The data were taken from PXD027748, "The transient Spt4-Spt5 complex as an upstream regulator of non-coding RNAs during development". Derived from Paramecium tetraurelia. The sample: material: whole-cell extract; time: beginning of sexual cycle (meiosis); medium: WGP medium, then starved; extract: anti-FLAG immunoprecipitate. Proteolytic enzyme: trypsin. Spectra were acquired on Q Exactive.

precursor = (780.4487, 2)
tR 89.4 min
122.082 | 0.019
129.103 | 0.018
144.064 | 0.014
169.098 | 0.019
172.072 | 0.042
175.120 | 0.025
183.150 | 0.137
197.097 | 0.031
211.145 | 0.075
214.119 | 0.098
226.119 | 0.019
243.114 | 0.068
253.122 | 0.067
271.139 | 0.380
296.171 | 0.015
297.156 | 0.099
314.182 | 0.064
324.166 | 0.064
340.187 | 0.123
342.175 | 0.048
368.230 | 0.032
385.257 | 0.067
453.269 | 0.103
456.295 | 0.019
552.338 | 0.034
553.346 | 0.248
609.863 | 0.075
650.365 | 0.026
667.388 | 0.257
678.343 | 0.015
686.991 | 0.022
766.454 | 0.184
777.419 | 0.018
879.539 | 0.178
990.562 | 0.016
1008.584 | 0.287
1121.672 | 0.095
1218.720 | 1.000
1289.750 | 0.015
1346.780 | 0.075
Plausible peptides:
* VNGAPIELVNPAPLR 0.99
Formula: C70H118N20O20; Calculated mass: 1558.8831 Da; Mass error: -0.2 ppm; Share of listed intensity explained: 91%; Bonds covered: 12 of 14; Order taken from the database: V1-N2, P13-L14
Ion assignments: y1 +R = 175.120, y3 +PL = 385.257, y4 +A = 456.295, y5 +P = 553.346, y6 +N = 667.388, y7 +V = 766.454, y8 +L = 879.539, y9 +E = 1008.584, y10 +I = 1121.672, y11 +P = 1218.720, y11 2+ = 609.863, y12 +A = 1289.750, y13 +G = 1346.780, b2 +VN = 214.119, b3 +G = 271.139, b4 +A = 342.175, y3-NH3 = 368.230, y6-NH3 = 650.365, y9-H2O = 990.562, y10-H2O 2+ = 552.338, b4-H2O = 324.166, b8-NH3 = 777.419, a4 = 314.182, AP internal = 169.098, NG internal = 172.072, PI-CO internal = 183.150, PI internal = 211.145, GAP internal = 226.119, PIE internal = 340.187, PIEL internal = 453.269